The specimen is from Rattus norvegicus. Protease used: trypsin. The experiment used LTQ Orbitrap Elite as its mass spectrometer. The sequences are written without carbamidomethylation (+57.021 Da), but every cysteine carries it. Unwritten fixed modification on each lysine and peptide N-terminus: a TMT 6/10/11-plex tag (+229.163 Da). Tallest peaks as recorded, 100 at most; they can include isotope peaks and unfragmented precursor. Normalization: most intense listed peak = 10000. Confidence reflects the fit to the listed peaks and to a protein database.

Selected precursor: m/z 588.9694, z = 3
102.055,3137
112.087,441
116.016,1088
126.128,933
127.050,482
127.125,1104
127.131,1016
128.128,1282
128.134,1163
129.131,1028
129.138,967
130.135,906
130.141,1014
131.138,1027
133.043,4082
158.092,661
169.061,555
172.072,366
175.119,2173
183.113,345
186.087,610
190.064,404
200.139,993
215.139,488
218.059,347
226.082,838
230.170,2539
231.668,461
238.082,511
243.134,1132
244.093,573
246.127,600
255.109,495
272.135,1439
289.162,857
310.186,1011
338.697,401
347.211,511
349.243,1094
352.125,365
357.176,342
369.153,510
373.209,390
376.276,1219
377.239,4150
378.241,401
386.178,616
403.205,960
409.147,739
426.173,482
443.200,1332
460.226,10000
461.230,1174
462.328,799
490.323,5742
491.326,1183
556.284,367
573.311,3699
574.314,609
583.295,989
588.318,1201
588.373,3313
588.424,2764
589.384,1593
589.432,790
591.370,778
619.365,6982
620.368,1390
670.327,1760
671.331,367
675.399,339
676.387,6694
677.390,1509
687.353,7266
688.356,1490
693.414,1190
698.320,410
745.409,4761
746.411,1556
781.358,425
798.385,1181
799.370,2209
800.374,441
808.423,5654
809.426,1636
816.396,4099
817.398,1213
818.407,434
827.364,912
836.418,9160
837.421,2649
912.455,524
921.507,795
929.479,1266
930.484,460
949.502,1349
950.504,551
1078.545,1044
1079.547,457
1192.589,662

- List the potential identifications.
  FIEGCLENLGNNR
Confidence in the match: 99%

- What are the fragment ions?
  m/z 175.119: y1
m/z 289.162: y2
m/z 403.205: y3
m/z 460.226: y4
m/z 573.311: y5
m/z 687.353: y6
m/z 816.396: y7
m/z 929.479: y8
m/z 377.239: b1
m/z 490.323: b2
m/z 619.365: b3
m/z 676.387: b4
m/z 836.418: b5
m/z 949.502: b6
m/z 1078.545: b7
m/z 1192.589: b8
m/z 158.092: y1-NH3
m/z 272.135: y2-NH3
m/z 386.178: y3-NH3
m/z 443.200: y4-NH3
m/z 556.284: y5-NH3
m/z 670.327: y6-NH3
m/z 798.385: y7-H2O
m/z 799.370: y7-NH3
m/z 912.455: y8-NH3
m/z 349.243: a1
m/z 462.328: a2
m/z 591.370: a3
m/z 808.423: a5
m/z 921.507: a6
m/z 583.295: precursor-NH3^3+
m/z 172.072: GN internal
m/z 190.064: GC-CO internal
m/z 215.139: IE-CO internal
m/z 218.059: GC internal
m/z 226.082: EN-H2O internal
m/z 243.134: IE internal
m/z 244.093: EN internal
m/z 357.176: LEN internal
m/z 102.055: imm. E
m/z 112.087: imm. R-NH3
m/z 133.043: imm. C(cam)
m/z 230.170: cleaved tag
m/z 126.128: reporter ion
m/z 127.125: reporter ion
m/z 127.131: reporter ion
m/z 128.128: reporter ion
m/z 128.134: reporter ion
m/z 129.131: reporter ion
m/z 129.138: reporter ion
m/z 130.135: reporter ion
m/z 130.141: reporter ion
m/z 131.138: reporter ion
m/z 378.241: b1 iso1
m/z 461.230: y4 iso1
m/z 491.326: b2 iso1
m/z 574.314: y5 iso1
m/z 620.368: b3 iso1
m/z 671.331: y6-NH3 iso1
m/z 677.390: b4 iso1
m/z 688.356: y6 iso1
m/z 800.374: y7-NH3 iso1
m/z 809.426: a5 iso1
m/z 817.398: y7 iso1
m/z 818.407: y7 iso2
m/z 837.421: b5 iso1
m/z 930.484: y8 iso1
m/z 950.504: b6 iso1
m/z 1079.547: b7 iso1

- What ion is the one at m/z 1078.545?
  The peak at m/z 1078.545 is b7: the first 7 residues (FIEGCLE), charge 1+.

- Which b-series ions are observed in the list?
  b1, b2, b3, b4, b5, b6, b7 and b8.

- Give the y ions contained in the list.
  y1, y2, y3, y4, y5, y6, y7 and y8.

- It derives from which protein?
  Ubiquitin carboxyl-terminal hydrolase 34 (Usp34, A0A8I5ZVK3), residues 944 to 956.